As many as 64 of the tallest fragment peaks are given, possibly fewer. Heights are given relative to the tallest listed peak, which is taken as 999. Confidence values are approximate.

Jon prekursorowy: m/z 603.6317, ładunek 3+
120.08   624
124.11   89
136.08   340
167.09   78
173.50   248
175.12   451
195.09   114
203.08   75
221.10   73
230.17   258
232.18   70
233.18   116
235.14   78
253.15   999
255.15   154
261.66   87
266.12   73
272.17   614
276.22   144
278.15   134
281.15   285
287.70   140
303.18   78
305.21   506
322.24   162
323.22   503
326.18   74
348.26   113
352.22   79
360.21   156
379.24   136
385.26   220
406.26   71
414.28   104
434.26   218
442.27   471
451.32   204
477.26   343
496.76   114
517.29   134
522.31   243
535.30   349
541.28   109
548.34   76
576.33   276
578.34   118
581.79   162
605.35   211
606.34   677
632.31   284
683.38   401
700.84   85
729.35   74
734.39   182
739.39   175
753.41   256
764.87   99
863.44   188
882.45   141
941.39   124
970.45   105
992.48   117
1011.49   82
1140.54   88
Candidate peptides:
1. (+304.21)-ETAFEEEM(+15.99)HLPR (high)
Chemical formula: C72[13C]7H122N18[15N]2O26S
Calculated mass: 1807.8735 Da
Cleavages seen: 11 of 11
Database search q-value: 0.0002
Precursor neutral mass: 1807.873 Da
Order not shown by the fragments: none
Ion assignments:
| m/z | ion |
|---|---|
| 175.12 | y1 |
| 272.17 | y2 |
| 385.26 | y3 |
| 522.31 | y4 |
| 261.66 | y4^2+ |
| 434.26 | b1 |
| 535.30 | b2 |
| 606.34 | b3 |
| 753.41 | b4 |
| 882.45 | b5 |
| 1011.49 | b6 |
| 1140.54 | b7 |
| 255.15 | y2-NH3 |
| 605.35 | y5-CH4SO |
| 734.39 | y6-CH4SO |
| 863.44 | y7-CH4SO |
| 992.48 | y8-CH4SO |
| 517.29 | b2-H2O |
| 406.26 | a1 |
| 578.34 | a3 |
| 120.08 | Imm-F |
| 305.21 | intact tag |

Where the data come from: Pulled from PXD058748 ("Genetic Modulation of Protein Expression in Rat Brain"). The biological material was derived from Rattus norvegicus. Experimental condition: material: whole brain. Proteins were proteolysed with trypsin. Spectra were acquired by HCD fragmentation; the instrument was Orbitrap Fusion.